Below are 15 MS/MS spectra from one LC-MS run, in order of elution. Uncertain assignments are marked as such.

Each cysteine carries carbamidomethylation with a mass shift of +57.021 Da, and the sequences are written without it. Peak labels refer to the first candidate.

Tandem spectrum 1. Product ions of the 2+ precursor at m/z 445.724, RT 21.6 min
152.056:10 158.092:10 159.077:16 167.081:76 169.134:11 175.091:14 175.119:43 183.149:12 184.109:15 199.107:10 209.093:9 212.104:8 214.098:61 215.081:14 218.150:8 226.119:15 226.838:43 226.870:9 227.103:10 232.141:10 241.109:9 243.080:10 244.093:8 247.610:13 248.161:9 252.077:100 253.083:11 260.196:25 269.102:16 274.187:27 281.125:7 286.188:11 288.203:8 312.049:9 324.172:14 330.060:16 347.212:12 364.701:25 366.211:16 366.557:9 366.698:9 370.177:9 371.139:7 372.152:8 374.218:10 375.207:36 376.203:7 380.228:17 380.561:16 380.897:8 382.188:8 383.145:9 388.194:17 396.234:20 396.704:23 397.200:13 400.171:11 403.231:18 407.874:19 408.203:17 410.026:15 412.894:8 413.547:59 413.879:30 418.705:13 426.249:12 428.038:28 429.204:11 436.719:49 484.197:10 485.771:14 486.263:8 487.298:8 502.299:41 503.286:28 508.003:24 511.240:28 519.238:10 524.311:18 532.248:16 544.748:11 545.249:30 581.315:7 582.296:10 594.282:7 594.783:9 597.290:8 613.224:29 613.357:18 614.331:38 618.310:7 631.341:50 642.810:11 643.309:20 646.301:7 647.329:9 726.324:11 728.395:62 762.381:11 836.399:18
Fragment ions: y2 (260.196), y4 (503.286), y5 (631.341), y6 (762.381), y4-NH3 (486.263), b2-NH3 (243.080), b3-NH3 (371.139), b4-H2O (484.197), b6-H2O (726.324), parent-H2O++ (436.719)
Call: QMQNELK
How sure: 0.90
Alternatives: none

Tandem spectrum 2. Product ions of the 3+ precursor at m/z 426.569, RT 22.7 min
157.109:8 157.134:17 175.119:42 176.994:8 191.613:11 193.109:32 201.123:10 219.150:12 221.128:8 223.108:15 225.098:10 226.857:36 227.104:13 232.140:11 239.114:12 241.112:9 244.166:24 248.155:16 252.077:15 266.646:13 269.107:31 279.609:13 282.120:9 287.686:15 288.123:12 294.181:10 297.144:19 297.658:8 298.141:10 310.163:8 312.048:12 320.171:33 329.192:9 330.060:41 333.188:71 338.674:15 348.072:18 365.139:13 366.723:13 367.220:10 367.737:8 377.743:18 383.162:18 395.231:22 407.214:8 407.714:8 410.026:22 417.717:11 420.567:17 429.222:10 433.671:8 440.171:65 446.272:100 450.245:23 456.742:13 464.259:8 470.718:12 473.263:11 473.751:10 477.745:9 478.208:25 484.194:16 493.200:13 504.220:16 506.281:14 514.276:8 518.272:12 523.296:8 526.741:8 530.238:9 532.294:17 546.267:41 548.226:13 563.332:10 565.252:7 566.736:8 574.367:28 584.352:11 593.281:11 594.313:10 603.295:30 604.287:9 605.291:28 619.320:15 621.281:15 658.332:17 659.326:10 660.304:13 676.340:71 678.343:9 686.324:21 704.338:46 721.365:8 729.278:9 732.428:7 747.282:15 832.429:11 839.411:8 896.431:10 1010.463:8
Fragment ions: y1 (175.119), y2 (232.140), y3 (333.188), y4 (446.272), y5 (574.367), y5++ (287.686), y7 (732.428), y7++ (366.723), b2 (320.171), b4 (546.267), b5 (603.295), b6 (704.338), b7 (832.429), b8++ (473.263), y1-H2O (157.109), b6-H2O (686.324), b7-H2O++ (407.714), b8-H2O++ (464.259), a4 (518.272), parent-H2O+++ (420.567)
Call: RYPEGTKLTGR
How sure: 0.99
Alternatives: none
Probable co-eluting peptide: HMNGYGSHTFK [z=3] - b2 (269.107), y2 (294.181), y3 (395.231), b4 (440.171), y5 (619.320), y6 (676.340), y8 (896.431), y9 (1010.463)

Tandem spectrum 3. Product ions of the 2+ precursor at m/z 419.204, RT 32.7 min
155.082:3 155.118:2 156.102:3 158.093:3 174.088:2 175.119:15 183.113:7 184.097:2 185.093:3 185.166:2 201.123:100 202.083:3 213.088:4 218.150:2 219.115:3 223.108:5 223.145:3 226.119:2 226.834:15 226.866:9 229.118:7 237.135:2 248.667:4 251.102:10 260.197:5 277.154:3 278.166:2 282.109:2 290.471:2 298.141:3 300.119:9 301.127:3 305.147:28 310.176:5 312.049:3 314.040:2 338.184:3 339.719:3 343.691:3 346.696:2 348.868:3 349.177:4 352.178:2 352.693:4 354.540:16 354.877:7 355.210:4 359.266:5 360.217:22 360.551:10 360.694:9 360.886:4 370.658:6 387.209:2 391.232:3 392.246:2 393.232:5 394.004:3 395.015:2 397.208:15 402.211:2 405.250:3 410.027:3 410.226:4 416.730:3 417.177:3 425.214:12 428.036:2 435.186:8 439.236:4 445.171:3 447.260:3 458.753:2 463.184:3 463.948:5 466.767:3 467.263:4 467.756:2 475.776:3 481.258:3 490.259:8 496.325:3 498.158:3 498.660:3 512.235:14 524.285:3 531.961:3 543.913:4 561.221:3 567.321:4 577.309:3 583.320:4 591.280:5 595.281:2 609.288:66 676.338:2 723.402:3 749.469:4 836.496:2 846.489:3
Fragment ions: y2 (310.176), y3 (397.208), y4 (512.235), y5 (609.288), y5++ (305.147), b2 (229.118), y5-H2O (591.280), a2 (201.123), internal PDS-H2O (282.109), internal PDS (300.119), internal PDSY (463.184)
Call: DLPDSYK
How sure: 0.80
Alternatives: none

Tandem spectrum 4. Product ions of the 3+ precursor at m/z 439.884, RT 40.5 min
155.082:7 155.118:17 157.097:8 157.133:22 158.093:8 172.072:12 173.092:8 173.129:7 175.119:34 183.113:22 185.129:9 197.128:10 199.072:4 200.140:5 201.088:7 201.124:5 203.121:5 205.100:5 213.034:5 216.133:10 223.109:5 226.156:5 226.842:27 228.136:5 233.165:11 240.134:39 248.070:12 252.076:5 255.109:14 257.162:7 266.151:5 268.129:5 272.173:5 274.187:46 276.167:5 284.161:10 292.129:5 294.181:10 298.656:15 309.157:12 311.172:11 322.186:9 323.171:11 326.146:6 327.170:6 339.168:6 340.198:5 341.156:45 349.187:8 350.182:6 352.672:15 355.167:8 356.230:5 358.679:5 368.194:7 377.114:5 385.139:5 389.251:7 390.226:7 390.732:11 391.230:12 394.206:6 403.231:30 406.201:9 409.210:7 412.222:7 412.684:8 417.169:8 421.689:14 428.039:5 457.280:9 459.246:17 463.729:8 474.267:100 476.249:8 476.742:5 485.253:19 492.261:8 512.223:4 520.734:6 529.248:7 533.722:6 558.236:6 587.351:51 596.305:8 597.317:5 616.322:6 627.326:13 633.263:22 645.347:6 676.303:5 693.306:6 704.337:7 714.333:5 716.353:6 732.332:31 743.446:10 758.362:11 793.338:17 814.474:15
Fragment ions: y1 (175.119), y2 (274.187), y3 (403.231), y5 (627.326), y6 (758.362), y9++ (529.248), y1-NH3 (158.093), y2-NH3 (257.162), y9-NH3++ (520.734), a2 (233.165)
Call: LFNGQMSHEVR
How sure: 0.90
Alternatives: none
Probable co-eluting peptide: SCEKAGVLAEVR [z=3] - b2 (248.070), b3 (377.114), y4 (474.267), y5 (587.351), b6 (633.263), b7 (732.332), y7 (743.446), y8 (814.474)

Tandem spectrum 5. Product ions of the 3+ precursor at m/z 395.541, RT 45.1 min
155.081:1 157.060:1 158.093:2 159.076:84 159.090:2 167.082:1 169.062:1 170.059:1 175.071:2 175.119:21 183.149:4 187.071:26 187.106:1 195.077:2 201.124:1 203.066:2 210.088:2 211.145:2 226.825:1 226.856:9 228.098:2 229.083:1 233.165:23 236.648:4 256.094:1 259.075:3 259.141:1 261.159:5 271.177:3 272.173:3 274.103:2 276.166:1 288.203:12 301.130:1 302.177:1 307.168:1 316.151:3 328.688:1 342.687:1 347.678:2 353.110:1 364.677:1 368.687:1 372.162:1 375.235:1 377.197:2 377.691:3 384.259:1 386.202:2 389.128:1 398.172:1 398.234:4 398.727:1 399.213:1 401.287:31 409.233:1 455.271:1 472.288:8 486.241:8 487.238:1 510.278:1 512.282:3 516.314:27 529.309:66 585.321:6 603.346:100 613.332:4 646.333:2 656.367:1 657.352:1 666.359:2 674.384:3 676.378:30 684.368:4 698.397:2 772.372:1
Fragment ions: y1 (175.119), y3 (399.213), y4 (486.241), y5 (585.321), y6 (698.397), y7++ (398.234), y1-NH3 (158.093), b2-H2O (259.075), b3-H2O (372.162)
Call: EM[Oxidation]LPLVSSHR
How sure: 0.90
Alternatives: none
Probable co-eluting peptide: DASDLLR [z=2] - b2 (187.071), b3 (274.103), y2 (288.203), y3 (401.287), y4 (516.314), y5 (603.346), y6 (674.384)

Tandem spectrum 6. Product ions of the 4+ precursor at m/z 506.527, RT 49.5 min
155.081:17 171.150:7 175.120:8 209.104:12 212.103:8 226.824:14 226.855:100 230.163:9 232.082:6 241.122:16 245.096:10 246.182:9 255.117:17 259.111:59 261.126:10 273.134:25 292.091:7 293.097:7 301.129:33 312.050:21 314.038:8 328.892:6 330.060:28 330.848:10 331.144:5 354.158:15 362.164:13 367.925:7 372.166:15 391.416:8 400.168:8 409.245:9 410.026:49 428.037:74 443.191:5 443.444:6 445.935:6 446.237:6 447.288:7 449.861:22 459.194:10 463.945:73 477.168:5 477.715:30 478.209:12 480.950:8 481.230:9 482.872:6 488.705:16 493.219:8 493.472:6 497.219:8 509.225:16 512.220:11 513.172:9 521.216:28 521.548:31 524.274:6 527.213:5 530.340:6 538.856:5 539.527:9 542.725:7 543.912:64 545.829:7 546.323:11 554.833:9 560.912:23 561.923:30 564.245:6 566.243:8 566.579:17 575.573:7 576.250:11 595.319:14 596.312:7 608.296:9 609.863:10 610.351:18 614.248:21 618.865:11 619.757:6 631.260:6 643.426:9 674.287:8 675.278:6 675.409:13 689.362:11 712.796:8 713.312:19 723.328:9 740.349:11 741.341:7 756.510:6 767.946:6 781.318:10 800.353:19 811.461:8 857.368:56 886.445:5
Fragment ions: y1 (175.120), y4 (530.340), y5 (643.426), y6 (756.510), y7++ (447.288), y9++ (554.833), y10++ (618.865), y11++ (675.409), y13++ (767.946), y14++ (811.461), b3 (331.144), b7 (674.287), y9-H2O++ (545.829), y9-NH3++ (546.323), y10-H2O++ (609.863), y10-NH3++ (610.351)
Call: MQAASGQLQQSHLLKQVR
How sure: 0.90
Alternatives: none

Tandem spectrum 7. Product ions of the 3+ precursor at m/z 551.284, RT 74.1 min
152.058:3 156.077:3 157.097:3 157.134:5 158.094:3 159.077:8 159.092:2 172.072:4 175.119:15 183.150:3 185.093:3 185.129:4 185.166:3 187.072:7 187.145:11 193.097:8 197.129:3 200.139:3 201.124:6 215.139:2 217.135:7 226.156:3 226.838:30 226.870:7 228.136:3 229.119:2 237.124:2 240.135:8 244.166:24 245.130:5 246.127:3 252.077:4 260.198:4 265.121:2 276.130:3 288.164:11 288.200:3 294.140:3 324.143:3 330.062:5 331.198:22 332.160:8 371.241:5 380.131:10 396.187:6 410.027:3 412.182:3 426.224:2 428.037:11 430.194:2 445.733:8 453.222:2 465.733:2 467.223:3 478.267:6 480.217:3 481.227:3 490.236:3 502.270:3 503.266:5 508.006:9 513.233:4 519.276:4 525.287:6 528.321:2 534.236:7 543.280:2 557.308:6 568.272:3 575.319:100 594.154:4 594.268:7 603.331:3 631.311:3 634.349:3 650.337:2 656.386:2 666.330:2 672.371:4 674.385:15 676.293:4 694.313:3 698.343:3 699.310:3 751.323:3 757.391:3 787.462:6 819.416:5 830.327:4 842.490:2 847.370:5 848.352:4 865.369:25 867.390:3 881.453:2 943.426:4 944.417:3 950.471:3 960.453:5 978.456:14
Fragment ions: y2 (244.166), y3 (331.198), y4 (478.267), y5 (575.319), y5++ (288.164), y6 (674.385), y7 (787.462), b4 (430.194), b6 (694.313), b7 (751.323), b8 (865.369), b9 (978.456), y2-H2O (226.156), y3-H2O++ (157.097), y5-H2O (557.308), y6-H2O (656.386), b2-H2O (240.135), b4-H2O (412.182), b5-H2O (513.233), b6-H2O (676.293), b8-H2O (847.370), b8-NH3 (848.352), b9-H2O (960.453), internal GN (172.072), internal SP (185.093), internal VP (197.129), internal NL-CO (200.139), internal PF-CO (217.135), internal NL (228.136), internal TY-CO (237.124), internal PF (245.130), internal TY (265.121), internal PFS (332.160)
Call: EKGDTYGNLVPFSPK
How sure: 0.99
Alternatives: none

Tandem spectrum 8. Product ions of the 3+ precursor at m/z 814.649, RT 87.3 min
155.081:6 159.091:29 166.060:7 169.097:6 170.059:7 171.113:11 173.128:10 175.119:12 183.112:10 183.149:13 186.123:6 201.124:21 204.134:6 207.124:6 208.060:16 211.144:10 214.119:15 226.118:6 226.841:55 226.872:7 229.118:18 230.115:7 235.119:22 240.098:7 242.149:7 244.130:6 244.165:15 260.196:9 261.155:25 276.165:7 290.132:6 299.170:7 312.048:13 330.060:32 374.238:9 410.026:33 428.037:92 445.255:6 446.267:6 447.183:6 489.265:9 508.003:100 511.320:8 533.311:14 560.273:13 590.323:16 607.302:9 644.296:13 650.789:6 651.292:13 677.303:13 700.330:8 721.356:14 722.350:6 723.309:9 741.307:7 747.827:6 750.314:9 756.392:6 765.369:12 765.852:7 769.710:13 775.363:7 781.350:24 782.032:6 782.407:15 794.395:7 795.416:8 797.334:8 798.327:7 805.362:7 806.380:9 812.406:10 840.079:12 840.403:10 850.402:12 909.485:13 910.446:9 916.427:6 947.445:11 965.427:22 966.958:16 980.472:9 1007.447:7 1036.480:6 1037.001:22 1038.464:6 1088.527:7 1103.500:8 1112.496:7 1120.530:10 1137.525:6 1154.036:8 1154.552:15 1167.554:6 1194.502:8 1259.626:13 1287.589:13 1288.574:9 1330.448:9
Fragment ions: y2 (261.155), y3 (374.238), y4 (489.265), y5 (590.323), y6 (721.356), y7 (850.402), y8 (965.427), y9 (1112.496), b9 (1330.448), y2-NH3 (244.130), a2 (290.132), W immonium (159.091)
Call: WMYHYCCDNFDEMTDINK
How sure: 0.90
Alternatives: none

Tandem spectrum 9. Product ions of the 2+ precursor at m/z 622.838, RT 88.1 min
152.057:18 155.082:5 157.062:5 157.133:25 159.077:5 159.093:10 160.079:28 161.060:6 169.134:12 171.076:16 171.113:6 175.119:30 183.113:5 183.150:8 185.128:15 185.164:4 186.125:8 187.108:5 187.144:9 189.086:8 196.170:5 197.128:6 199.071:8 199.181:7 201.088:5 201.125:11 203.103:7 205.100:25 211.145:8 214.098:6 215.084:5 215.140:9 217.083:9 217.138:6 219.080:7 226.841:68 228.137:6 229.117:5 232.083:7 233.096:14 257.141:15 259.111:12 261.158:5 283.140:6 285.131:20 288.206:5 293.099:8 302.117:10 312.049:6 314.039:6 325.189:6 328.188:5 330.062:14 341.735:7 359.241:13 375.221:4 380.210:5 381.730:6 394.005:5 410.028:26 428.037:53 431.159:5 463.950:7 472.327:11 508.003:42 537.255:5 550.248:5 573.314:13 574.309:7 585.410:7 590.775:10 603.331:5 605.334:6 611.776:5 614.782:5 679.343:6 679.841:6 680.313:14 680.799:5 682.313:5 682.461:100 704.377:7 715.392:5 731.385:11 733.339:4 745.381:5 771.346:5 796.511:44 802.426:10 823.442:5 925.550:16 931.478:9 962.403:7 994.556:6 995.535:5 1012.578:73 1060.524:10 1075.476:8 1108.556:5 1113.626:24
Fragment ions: y1 (175.119), y2 (288.206), y3 (359.241), y4 (472.327), y5 (585.410), y6 (682.461), y6++ (341.735), y7 (796.511), y8 (925.550), y9 (1012.578), y10 (1113.626), b2 (233.096), y9-H2O (994.556), b2-H2O (215.084), b3-H2O (302.117), b4-H2O (431.159), a2 (205.100), internal NPL (325.189)
Call: MTSENPLLALR
How sure: 0.99
Alternatives: none

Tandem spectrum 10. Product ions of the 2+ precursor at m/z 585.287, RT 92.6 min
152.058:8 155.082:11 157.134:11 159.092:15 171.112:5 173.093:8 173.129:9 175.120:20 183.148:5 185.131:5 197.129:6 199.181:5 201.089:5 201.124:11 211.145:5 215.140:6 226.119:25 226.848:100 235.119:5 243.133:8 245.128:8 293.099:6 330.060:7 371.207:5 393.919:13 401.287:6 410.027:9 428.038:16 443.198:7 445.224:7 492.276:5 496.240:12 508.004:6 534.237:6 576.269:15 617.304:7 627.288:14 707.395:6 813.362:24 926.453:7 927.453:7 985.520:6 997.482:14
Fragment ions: y4 (496.240), y5 (627.288), y6 (813.362), y7 (926.453), y8 (997.482), b2 (173.093), b2-H2O (155.082), b3-H2O (226.119), internal AIW (371.207), W immonium (159.092), y7 isotope (927.453)
Call: ATAIWMSFDK
How sure: 0.99
Alternatives: none

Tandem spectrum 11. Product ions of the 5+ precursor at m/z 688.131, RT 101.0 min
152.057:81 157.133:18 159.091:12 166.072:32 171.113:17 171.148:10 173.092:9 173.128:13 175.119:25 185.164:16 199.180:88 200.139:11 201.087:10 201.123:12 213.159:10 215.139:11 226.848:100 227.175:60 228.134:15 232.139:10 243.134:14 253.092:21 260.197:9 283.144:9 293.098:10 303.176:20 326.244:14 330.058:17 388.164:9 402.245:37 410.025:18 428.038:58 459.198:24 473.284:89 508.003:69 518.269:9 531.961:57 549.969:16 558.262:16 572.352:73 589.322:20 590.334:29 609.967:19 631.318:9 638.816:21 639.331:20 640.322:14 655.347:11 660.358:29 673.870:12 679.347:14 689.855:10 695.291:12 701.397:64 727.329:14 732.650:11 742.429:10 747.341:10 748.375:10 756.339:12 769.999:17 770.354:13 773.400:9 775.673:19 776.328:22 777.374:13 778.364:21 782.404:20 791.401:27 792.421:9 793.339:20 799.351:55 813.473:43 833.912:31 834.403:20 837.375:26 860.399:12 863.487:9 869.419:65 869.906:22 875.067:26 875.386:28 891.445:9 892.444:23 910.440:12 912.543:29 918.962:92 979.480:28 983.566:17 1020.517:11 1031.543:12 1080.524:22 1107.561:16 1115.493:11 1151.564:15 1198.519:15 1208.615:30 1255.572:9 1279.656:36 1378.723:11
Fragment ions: y1 (175.119), y2 (232.139), y3 (303.176), y4 (402.245), y5 (473.284), y6 (572.352), y7 (701.397), b2 (253.092), b19+++ (732.650), b20+++ (775.673), b21++ (1198.519), b21+++ (799.351), b23+++ (875.067), b8-NH3++ (459.198), internal VAG (228.134)
Call: DHTSDQLHAEFDGKENEELEALNIEVAVAGR
How sure: 0.90
Alternatives: none

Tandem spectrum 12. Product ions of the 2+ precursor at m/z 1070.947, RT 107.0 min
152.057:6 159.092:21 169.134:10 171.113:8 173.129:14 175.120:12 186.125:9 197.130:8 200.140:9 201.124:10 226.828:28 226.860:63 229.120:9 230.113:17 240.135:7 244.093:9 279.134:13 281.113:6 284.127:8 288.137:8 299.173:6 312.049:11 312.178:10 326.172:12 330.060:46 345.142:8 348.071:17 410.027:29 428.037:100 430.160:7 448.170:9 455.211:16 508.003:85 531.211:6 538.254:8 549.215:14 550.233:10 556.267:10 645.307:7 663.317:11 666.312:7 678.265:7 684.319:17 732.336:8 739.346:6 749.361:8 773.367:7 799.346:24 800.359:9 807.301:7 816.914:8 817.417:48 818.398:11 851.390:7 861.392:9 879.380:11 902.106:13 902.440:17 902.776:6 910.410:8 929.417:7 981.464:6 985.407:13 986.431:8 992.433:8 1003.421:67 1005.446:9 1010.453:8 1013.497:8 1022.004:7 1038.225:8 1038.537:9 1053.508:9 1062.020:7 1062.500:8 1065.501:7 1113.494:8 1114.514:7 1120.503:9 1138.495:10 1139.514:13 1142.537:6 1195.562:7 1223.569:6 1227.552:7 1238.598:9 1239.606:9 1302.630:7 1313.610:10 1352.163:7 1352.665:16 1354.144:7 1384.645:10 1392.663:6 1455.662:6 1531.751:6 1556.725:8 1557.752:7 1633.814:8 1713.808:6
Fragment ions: y4 (448.170), y5 (549.215), y6 (678.265), y7 (807.301), y9 (1003.421), b2 (229.120), b5 (663.317), b7 (879.380), b8 (1010.453), b9 (1138.495), y4-H2O (430.160), y5-H2O (531.211), y9-H2O (985.407), y10-H2O (1113.494), b5-H2O (645.307), b6-H2O (732.336), b7-H2O (861.392), b8-H2O (992.433), b9-H2O (1120.503), a2 (201.124), W immonium (159.092)
Call: LDTWFSEMQPVEETQDGE
How sure: 0.90
Alternatives: none

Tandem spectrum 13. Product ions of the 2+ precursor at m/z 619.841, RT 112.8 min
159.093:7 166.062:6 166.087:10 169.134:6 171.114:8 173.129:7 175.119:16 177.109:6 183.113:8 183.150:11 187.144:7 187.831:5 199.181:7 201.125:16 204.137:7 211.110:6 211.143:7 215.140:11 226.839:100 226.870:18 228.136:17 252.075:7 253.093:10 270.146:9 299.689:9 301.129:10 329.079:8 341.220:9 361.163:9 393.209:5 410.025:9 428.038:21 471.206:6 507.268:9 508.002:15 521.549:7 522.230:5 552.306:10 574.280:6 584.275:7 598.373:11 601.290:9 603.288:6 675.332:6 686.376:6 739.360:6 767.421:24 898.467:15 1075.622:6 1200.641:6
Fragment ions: y1 (175.119), y4 (507.268), y6 (767.421), y7 (898.467), b2 (228.136), b3 (341.220), b2-NH3 (211.110)
Call: LNLMFLGQFR
How sure: 0.99
Alternatives: none

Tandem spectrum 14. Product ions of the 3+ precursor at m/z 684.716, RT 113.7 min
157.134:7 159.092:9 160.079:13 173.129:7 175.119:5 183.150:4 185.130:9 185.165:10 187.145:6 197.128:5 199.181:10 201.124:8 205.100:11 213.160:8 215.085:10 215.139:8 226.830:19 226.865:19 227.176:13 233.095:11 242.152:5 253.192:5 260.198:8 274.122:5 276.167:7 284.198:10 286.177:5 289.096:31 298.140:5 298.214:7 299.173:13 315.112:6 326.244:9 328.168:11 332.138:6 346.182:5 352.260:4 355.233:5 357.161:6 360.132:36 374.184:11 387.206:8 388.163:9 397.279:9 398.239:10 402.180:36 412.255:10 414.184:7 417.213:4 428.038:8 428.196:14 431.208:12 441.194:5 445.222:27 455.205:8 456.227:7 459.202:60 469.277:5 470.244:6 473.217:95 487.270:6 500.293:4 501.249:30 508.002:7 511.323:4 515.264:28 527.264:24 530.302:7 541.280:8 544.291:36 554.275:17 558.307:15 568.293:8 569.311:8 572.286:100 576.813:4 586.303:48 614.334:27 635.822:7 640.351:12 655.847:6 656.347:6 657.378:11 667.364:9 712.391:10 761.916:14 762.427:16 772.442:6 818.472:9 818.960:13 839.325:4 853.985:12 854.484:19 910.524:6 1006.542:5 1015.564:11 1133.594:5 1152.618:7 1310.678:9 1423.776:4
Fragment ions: y2 (260.198), y3++ (187.145), y9 (1015.564), y10 (1152.618), y10++ (576.813), y12 (1310.678), y12++ (655.847), y13 (1423.776), y13++ (712.391), y14++ (761.916), y15++ (818.472), y16++ (853.985), y17++ (910.524), b2 (233.095), b3 (346.182), b4 (417.213), b5 (530.302), y10-NH3++ (568.293), b2-H2O (215.085), b3-H2O (328.168), b13-H2O++ (667.364), a2 (205.100), W immonium (159.092), y12++ isotope (656.347), y16++ isotope (854.484)
Call: MTIAIVIGTHGWAAEQLLK
How sure: 0.99
Alternatives: none

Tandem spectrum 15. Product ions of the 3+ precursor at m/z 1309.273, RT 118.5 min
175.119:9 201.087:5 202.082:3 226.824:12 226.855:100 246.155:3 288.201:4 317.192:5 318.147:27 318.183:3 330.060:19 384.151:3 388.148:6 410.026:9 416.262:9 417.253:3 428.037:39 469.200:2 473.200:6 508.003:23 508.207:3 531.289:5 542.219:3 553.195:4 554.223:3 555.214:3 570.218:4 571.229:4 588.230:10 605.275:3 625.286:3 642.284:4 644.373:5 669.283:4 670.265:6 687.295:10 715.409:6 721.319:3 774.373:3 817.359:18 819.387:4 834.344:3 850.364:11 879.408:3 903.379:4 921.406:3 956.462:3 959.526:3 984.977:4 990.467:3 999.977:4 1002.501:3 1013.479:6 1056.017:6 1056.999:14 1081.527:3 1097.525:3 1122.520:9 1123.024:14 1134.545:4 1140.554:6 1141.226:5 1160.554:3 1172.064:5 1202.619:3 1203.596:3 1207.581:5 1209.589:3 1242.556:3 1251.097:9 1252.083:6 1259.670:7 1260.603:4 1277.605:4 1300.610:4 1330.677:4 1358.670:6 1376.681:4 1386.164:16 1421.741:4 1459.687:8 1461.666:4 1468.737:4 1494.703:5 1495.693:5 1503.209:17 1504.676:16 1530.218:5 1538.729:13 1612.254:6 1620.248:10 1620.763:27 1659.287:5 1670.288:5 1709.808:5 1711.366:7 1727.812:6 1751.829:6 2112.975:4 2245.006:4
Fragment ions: y1 (175.119), y2 (246.155), y3 (317.192), y4 (416.262), y5 (531.289), y6 (644.373), y7 (715.409), y9 (959.526), y12 (1330.677), y17++ (956.462), y18++ (984.977), y19++ (1013.479), y20 (2112.975), y20++ (1056.999), y21++ (1122.520), y22++ (1172.064), y23++ (1207.581), y24++ (1251.097), y27++ (1386.164), y28++ (1459.687), y29++ (1503.209), y30++ (1538.729), y31++ (1620.248), b2 (201.087), b5 (473.200), b6 (588.230), b7 (687.295), b8 (850.364), b9 (921.406), y24-NH3++ (1242.556), y29-NH3++ (1494.703), y30-NH3++ (1530.218), b4-H2O (384.151), b6-H2O (570.218), b7-H2O (669.283), b7-NH3 (670.265), b9-H2O (903.379), internal SGG (202.082), internal VMS (318.147), internal SNAD (388.148), y21++ isotope (1123.024), y31++ isotope (1620.763)
Call: AESNADVYASFGVNSAVMSGGSVEEHEQNMLALDVAAR
How sure: 0.99
Alternatives: none

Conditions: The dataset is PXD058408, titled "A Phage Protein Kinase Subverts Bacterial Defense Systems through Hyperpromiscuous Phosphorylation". The sample analysed here came from Escherichia coli. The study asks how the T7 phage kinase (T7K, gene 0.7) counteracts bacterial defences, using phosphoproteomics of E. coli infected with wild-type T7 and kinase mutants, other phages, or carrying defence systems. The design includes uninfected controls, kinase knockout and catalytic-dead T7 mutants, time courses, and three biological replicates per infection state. Conditions of this sample: material: cells. Protease: trypsin. How were the ions fragmented? By HCD.